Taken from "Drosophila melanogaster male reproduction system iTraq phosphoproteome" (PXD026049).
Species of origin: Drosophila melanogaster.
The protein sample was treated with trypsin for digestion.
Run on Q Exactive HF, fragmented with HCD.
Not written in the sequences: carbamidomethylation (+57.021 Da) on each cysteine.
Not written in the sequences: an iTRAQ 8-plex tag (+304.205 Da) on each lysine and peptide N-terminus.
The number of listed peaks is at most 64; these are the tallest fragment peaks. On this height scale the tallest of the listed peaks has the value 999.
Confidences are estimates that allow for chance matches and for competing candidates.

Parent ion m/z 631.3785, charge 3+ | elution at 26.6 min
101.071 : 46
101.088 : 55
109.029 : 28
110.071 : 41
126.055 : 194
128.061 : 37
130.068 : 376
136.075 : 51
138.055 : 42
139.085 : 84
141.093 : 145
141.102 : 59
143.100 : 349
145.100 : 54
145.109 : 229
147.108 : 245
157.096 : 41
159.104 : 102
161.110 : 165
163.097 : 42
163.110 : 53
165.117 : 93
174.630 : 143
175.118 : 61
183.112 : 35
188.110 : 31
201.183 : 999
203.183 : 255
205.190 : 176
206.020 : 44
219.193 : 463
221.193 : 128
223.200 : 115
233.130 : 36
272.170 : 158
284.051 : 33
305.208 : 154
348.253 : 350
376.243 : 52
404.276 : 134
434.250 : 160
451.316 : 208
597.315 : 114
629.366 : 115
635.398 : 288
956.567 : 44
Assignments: 451.316 y1 +K; 635.398 y3 +PS; 434.250 b1 +E; 597.315 b2 +Y; 629.366 b5^2 +IKD; 136.075 imm Y; 305.208 cleaved tag
Putative IDs:
1. EYIKDPSK, probable, 90%
Elemental formula: C65[13C]21H142N19[15N]3O24; Monoisotopic mass: 1891.1183 Da; Precursor mass error: -2.4 ppm; Matched intensity: 16%; Cleavages seen: 4 of 7; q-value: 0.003; From protein: Large ribosomal subunit protein uL10 (RpLP0, P19889); Residues: 267-274; Protein's organism: Drosophila melanogaster; Measured neutral mass: 1891.114 Da